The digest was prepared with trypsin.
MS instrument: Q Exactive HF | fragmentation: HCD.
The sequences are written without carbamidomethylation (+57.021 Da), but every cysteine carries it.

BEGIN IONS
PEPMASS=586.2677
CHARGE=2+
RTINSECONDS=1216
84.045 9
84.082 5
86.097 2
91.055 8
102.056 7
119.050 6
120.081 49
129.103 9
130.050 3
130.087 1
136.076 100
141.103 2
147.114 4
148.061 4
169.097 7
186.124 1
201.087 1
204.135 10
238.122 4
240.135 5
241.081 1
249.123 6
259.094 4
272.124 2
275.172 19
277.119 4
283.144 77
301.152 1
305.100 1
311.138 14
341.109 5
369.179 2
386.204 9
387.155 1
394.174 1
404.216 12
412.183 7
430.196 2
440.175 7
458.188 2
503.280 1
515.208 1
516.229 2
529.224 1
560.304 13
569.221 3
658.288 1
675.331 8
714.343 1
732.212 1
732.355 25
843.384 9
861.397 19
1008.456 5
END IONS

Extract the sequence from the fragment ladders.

The precursor at m/z 586.2677 with charge 2+ has a neutral mass of 1170.521 Da.

In the y series, reading runs from the C-terminus and begins at water plus a proton (19.018):
y1 147.114: +128.096 = K
y2 204.135: +57.021 = G
y3 275.172: +71.037 = A
y4 404.216: +129.044 = E
y5 503.280: +99.064 = V
y6 560.304: +57.024 = G
y7 675.331: +115.027 = a mass that would fit D
y8 732.355: +57.024 = G
y9 861.397: +129.042 = E
y10 1008.456: +147.059 = F
From the end of the y ladder to the whole peptide (MH+): 163.07 = Y

b-ion series, N-terminus onward, starting at 1.007 (a proton):
b2 311.138: +310.131 = a gap that fits F + Y (order open)
b3 440.175: +129.037 = E

So far the sequence reads YFEG[115.027]GVEAGK, with masses in place of the unread parts.

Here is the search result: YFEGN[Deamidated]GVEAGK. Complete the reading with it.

N[Deamidated] accounts for the 115.027 gap (calc. 115.027).
Calculated mass 1170.519 Da; observed 1170.521 Da.

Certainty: 0.99
Interpreted peaks: 84.045 -> imm. E-H2O, 84.082 -> imm. K-NH3, 102.056 -> imm. E, 120.081 -> imm. F, 129.103 -> y1-H2O, 130.087 -> y1-NH3, 136.076 -> imm. Y, 147.114 -> y1, 186.124 -> y2-H2O, 201.087 -> internal EA, 204.135 -> y2, 249.123 -> internal FE-CO, 272.124 -> internal N[Deamidated]GV, 275.172 -> y3, 277.119 -> internal FE, 283.144 -> a2, 311.138 -> b2, 386.204 -> y4-H2O, 404.216 -> y4, 412.183 -> a3, 440.175 -> b3, 503.280 -> y5, 560.304 -> y6, 675.331 -> y7, 714.343 -> y8-H2O, 732.355 -> y8, 843.384 -> y9-H2O, 861.397 -> y9, 1008.456 -> y10